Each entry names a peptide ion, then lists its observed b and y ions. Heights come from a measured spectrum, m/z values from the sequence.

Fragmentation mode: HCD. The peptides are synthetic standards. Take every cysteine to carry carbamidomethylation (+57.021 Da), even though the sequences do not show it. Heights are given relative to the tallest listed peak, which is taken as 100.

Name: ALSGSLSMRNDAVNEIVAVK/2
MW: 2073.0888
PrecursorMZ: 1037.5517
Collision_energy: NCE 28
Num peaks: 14
147.113 7 y1
246.181 11 y2
317.218 33 y3
416.287 10 y4
529.371 6 y5
651.827 6 b13++
708.849 8 b14++
773.370 100 b15++
829.912 35 b16++
879.446 25 b17++
914.965 23 b18++
945.491 7 y18++
1132.542 21 b11
1302.647 10 b13

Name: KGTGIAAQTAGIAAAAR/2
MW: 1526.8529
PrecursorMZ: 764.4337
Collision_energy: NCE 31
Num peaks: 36
175.119 16 y1
186.124 8 b2
246.156 4 y2
287.171 8 b3
317.193 6 y3
344.193 7 b4
388.230 7 y4
457.277 29 b5
459.267 15 y5
478.762 1 b11++
528.314 18 b6
535.304 2 b12++
570.822 3 b13++
572.352 5 y6
599.351 14 b7
606.341 1 b14++
629.373 26 y7
671.875 1 y15++
700.410 30 y8
727.410 10 b8
801.458 51 y9
828.457 4 b9
899.495 5 b10
929.516 47 y10
956.516 5 b11
1000.553 72 y11
1069.600 5 b12
1071.591 100 y12
1140.637 2 b13
1184.675 11 y13
1211.674 2 b14
1241.696 18 y14
1282.711 2 b15
1342.744 7 y15
1353.749 2 b16
1399.765 20 y16

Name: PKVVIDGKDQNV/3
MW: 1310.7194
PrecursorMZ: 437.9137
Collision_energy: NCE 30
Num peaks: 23
118.086 49 y1
212.650 4 b4++
226.155 100 b2
232.129 10 y2
269.192 17 b5++
302.158 2 y5++
325.223 84 b3
326.705 24 b6++
360.188 2 y3
419.263 2 b8++
424.292 74 b4
475.215 1 y4
476.777 13 b9++
537.376 27 b5
540.806 28 b10++
597.828 22 b11++
603.310 4 y5
607.841 1 y11++
652.403 19 b6
709.424 5 b7
775.358 28 y7
837.519 3 b8
888.442 2 y8

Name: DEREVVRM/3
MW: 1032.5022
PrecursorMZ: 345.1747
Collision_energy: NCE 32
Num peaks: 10
150.058 8 y1
265.614 3 b4++
306.159 33 y2
395.224 17 y6++
401.178 15 b3
405.228 100 y3
459.745 4 y7++
504.296 12 y4
530.221 16 b4
633.339 4 y5

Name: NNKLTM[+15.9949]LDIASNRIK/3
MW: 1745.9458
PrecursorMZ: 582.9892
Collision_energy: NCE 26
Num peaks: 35
130.602 1 y2++
147.113 16 y1
229.093 26 b2
260.197 3 y2
309.190 10 y5++
344.709 22 y6++
357.188 10 b3
359.681 11 b6++
401.251 58 y7++
416.223 4 b7++
416.298 2 y3
458.764 10 y8++
470.272 16 b4
473.737 64 b8++
515.306 9 y9++
530.341 8 y4
565.797 5 b10++
571.320 37 b5
588.824 12 y10++
609.313 2 b11++
617.373 70 y5
639.348 49 y11++
688.410 100 y6
695.890 81 y12++
718.355 19 b6
744.385 6 b13++
759.937 49 y13++
800.927 9 b14++
801.494 27 y7
816.959 7 y14++
831.439 4 b7
916.521 14 y8
946.466 45 b8
1029.605 4 y9
1059.550 2 b9

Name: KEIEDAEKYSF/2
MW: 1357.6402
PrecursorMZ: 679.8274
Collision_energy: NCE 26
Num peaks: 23
166.086 18 y1
253.118 62 y2
258.145 18 b2
371.229 28 b3
416.182 26 y3
472.240 2 b8++
500.271 18 b4
544.277 26 y4
551.259 1 y9++
553.772 88 b9++
597.288 100 b10++
615.298 32 b5
673.319 12 y5
686.336 21 b6
744.356 27 y6
815.378 52 b7
859.383 23 y7
943.473 57 b8
988.426 28 y8
1101.510 48 y9
1106.536 30 b9
1193.568 5 b10
1230.552 36 y10

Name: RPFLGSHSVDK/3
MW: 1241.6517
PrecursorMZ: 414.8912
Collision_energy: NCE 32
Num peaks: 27
147.113 58 y1
254.161 30 b2
262.140 62 y2
286.171 2 b5++
293.153 31 y5++
329.687 3 b6++
336.669 8 y6++
361.208 13 y3
365.180 6 y7++
398.217 57 b7++
401.230 100 b3
421.722 2 y8++
441.733 63 b8++
448.240 70 y4
491.267 5 b9++
514.314 15 b4
543.783 2 y10++
548.780 50 b10++
571.335 53 b5
585.299 17 y5
658.367 94 b6
672.331 9 y6
729.353 22 y7
795.426 11 b7
842.437 6 y8
882.458 2 b8
989.505 4 y9

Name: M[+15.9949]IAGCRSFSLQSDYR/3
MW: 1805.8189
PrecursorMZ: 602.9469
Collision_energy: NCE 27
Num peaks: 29
175.119 3 y1
261.127 12 b2
332.164 7 b3
334.654 1 y5++
338.182 29 y2
353.162 1 b6++
391.196 1 y6++
396.678 1 b7++
453.209 1 y3
470.212 1 b8++
513.728 2 b9++
540.241 8 y4
570.270 1 b10++
634.300 1 b11++
668.300 10 y5
677.816 1 b12++
709.828 2 y11++
735.329 1 b13++
738.338 32 y12++
773.857 100 y13++
781.384 3 y6
792.349 1 b7
830.399 10 y14++
868.416 4 y7
939.418 1 b8
1015.484 1 y8
1026.450 1 b9
1102.516 1 y9
1139.534 2 b10

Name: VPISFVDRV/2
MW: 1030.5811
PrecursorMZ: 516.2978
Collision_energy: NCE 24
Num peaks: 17
118.086 5 y1
197.128 15 b2
274.187 2 y2
310.213 7 b3
389.214 2 y3
397.245 3 b4
418.237 3 y7++
457.758 5 b8++
466.764 100 y8++
488.283 5 y4
544.313 1 b5
635.351 11 y5
643.381 1 b6
722.383 40 y6
758.408 1 b7
835.467 24 y7
932.520 10 y8

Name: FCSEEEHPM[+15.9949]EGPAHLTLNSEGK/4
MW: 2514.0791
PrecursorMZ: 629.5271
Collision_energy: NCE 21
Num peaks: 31
204.134 4 y2
308.106 25 b2
395.138 1 b3
431.237 1 y8++
460.166 1 b7++
499.767 1 y9++
524.181 1 b4
532.928 3 y15+++
534.252 1 y5
552.214 6 b14+++
578.614 1 y16+++
589.908 5 b15+++
612.323 1 y12++
621.628 5 y17+++
623.591 2 b16+++
646.732 1 b10++
647.336 1 y6
653.224 1 b5
664.642 4 y18+++
707.657 7 y19+++
728.310 1 b19+++
736.667 100 y20+++
748.384 6 y7
759.287 1 b13++
771.325 3 b20+++
790.011 15 y21+++
790.332 19 b21+++
798.888 2 y15++
827.817 1 b14++
861.468 3 y8
919.325 1 b7

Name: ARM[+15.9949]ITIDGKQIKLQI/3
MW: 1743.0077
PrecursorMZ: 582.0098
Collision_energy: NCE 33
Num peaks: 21
132.102 43 y1
260.160 33 y2
295.160 51 b5++
373.245 11 y3
435.792 15 y7++
464.303 70 y8++
488.265 38 b4
501.340 29 y4
521.816 14 y9++
565.803 41 b10++
589.313 79 b5
614.424 49 y5
622.345 81 b11++
686.392 37 b12++
702.397 57 b6
742.935 40 b13++
806.964 19 b14++
817.424 100 b7
874.445 34 b8
1002.540 24 b9
1042.625 20 y9

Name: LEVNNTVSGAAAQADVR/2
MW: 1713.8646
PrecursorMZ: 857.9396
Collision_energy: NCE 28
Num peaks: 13
175.119 5 y1
243.134 21 b2
274.187 24 y2
460.251 7 y4
659.347 9 y6
730.384 13 y7
857.436 62 b8
858.443 100 y9
945.475 65 y10
1044.543 18 y11
1145.591 14 y12
1259.634 8 y13
1373.677 6 y14